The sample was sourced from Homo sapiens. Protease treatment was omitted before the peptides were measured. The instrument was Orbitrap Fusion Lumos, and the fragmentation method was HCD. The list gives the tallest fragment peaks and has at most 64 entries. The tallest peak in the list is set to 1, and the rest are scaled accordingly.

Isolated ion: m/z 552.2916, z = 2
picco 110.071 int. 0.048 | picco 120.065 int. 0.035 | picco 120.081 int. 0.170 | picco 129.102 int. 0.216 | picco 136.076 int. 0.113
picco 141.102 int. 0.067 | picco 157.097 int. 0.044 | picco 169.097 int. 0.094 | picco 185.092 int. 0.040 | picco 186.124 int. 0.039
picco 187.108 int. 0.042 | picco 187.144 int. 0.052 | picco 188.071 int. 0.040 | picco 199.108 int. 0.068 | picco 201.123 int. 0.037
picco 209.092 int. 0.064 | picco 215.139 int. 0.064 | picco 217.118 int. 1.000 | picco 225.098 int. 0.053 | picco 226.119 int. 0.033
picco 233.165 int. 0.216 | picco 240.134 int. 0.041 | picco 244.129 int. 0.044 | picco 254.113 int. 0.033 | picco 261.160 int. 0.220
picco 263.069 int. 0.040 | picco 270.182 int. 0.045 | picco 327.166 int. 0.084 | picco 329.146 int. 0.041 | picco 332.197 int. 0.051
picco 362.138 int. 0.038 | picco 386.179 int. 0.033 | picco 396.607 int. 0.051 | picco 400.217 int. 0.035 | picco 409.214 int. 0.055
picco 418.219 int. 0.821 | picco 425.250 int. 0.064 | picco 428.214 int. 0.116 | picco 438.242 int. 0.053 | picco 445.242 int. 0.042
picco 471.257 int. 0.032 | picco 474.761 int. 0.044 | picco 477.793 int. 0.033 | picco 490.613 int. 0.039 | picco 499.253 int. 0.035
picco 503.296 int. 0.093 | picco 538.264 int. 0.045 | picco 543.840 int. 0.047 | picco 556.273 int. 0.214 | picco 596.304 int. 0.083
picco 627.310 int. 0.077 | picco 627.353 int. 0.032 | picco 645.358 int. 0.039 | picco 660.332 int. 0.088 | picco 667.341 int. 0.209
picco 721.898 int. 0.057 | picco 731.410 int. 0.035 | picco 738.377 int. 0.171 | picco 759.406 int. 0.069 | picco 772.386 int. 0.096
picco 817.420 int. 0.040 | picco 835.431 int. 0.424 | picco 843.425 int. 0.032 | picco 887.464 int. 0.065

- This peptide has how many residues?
  Number of residues: 11.

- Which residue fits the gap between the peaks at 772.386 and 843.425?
  The step is 71.039; alanine (A) has residue mass 71.037 and matches it.

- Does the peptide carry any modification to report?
  No, none to report.

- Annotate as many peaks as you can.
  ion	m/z
y2+	217.118
b2+	261.160
a2+	233.165
int(PSSGVQ)	556.273
imm. F	120.081
int(PSSGV)	428.214
y8+	772.386
b7+	660.332
y3-H2O+	327.166
b8+	759.406
y2-H2O+	199.108
b9+	887.464
b3+	332.197
int(SGV)	244.129
int(PSSG)	329.146
y1+	120.065
a8+	731.410
int(SGV-H2O)	226.119
y9+	843.425

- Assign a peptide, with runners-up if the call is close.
  FLAPSSGVQPT (confident, 99%)

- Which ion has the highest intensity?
  The peak at m/z 217.118 is y2+: the last 2 residues (PT), charge 1+.